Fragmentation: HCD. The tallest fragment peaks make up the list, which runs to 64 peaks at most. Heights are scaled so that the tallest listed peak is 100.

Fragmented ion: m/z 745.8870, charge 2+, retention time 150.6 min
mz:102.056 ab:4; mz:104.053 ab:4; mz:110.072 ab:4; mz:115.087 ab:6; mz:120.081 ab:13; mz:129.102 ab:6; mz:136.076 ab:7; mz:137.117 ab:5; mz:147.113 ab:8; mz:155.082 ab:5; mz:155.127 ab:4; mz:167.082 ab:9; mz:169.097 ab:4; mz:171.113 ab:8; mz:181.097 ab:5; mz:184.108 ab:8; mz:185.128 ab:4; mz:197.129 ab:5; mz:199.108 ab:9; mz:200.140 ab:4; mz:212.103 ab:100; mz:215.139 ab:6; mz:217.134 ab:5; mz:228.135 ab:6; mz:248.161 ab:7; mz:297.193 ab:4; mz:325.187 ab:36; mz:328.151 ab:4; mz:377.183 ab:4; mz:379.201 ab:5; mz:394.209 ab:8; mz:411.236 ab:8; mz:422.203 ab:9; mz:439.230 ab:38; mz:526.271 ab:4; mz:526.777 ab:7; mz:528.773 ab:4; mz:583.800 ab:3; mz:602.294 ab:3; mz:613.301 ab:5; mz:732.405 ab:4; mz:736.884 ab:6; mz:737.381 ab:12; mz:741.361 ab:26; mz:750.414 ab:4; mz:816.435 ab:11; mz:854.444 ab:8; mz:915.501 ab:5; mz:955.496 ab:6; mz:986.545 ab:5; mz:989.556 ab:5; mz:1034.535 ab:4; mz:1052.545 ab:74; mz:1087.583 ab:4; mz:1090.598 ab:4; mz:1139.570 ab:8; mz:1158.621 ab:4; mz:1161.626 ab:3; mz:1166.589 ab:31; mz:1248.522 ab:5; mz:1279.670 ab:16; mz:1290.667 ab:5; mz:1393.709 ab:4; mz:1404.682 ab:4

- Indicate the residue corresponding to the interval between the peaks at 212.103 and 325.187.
  The distance between the peaks is 113.084, which fits the residue mass of leucine or isoleucine (L/I), 113.084.

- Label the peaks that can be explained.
  Imm-M 104.053
Imm-F 120.081
y(1)-H2O 129.102
y(1) 147.113
internal-IG 171.113
internal-PT-H2O 181.097
a(2) 184.108
internal-TI-H2O 197.129
internal-PT 199.108
internal-NI-CO 200.140
b(2) 212.103
internal-TI 215.139
internal-NI 228.135
y(2) 248.161
a(3) 297.193
b(3) 325.187
y(3) 379.201
a(4) 411.236
b(4)-NH3 422.203
b(4) 439.230
y(4) 526.271
y(10)^2 526.777
y(11)^2 583.800
y(5) 613.301
b(7)-H2O 732.405
precursor-H2O^2 736.884
precursor-NH3^2 737.381
y(7) 741.361
b(7) 750.414
y(8) 854.444
y(9) 955.496
y(10)-H2O 1034.535
y(10) 1052.545
y(11) 1166.589
y(12) 1279.670
y(13) 1393.709

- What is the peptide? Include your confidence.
  PNINPTIGASFMTK
Match confidence: confident
Runners-up: none

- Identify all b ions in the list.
  b2, b3, b4 and b7.

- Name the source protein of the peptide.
  Ras-related protein Rab-22A (RAB22A, Q9UL26), residues 32 to 45.